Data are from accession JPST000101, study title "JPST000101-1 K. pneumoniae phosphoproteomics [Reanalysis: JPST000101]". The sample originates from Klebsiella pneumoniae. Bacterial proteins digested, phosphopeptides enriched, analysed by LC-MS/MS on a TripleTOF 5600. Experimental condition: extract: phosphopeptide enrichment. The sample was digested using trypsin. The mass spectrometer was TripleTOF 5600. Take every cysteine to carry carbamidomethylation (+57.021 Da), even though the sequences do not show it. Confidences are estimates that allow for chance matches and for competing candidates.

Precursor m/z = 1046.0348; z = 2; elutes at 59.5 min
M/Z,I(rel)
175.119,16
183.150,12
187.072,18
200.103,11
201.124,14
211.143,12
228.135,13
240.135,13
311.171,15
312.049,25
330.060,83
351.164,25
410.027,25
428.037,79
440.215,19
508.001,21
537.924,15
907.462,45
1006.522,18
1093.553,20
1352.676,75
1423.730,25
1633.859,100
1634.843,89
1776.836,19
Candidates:
1. EGVTAPIASATSVAQVESFAR | high, 90%
Modifications: none
Formula: C90H147N25O32
Monoisotopic mass: 2090.0644 Da
Precursor mass error: -4.5 ppm
Intensity explained: 49%
Cleavages seen: 8 of 20
Residues whose order the peaks leave open: E1-G2, V3-A5, P6-I7, S9-T11, A14-A20
Annotation:
175.119 → y1
183.150 → internal-PI-CO
187.072 → b2
200.103 → internal-AQ
201.124 → internal-VT
211.143 → internal-PI
228.135 → internal-QV
440.215 → b5-H2O
907.462 → y8
1006.522 → y9
1093.553 → y10
1352.676 → y13
1423.730 → y14
1633.859 → y16